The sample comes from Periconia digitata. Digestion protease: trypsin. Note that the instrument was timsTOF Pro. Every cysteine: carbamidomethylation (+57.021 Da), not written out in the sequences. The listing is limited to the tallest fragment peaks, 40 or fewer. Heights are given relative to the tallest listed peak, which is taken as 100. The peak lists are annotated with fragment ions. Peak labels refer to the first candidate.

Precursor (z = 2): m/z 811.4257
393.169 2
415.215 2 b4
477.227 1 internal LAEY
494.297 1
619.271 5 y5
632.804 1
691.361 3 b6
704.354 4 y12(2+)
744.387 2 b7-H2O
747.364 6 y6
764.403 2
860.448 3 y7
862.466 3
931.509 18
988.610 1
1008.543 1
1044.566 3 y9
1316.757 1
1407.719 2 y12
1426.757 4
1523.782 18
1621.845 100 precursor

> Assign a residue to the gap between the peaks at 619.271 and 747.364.
The difference is 128.093, which corresponds to lysine (K), residue mass 128.095.

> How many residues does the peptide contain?
14 amino acid residues.

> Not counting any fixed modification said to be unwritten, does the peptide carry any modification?
The answer is no.

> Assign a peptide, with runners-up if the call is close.
TLAEYLAIKPEMDK (confidence 0.99)